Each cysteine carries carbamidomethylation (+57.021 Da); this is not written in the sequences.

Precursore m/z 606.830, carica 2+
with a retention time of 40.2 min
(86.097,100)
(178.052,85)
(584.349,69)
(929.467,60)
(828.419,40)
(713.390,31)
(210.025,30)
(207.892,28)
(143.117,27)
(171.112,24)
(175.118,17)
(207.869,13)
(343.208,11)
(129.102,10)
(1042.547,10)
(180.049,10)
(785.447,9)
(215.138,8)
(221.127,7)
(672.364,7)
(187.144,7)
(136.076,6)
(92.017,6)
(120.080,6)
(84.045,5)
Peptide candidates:
1. GLLTDEPAQLR - 0.90
Modified residues: none
Elemental formula: C52H89N15O18
Theoretical neutral mass: 1211.6510 Da
Intensity explained: 64%
Species: Amycolatopsis mediterranei
Peak assignments: imm E-H2O (84.045) | imm L/I (86.097) | a2 (143.117) | b2 (171.112) | y1 (175.118) | int. LT-CO (187.144) | int. LT (215.138) | y5 (584.349) | y6 (713.390) | y7 (828.419) | y8 (929.467) | y9 (1042.547)

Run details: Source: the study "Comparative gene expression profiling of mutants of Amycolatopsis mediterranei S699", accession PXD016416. Biological source: Amycolatopsis mediterranei S699. Conditions of this sample: material: cells. Proteolytic enzyme: trypsin. Instrument used: Q Exactive.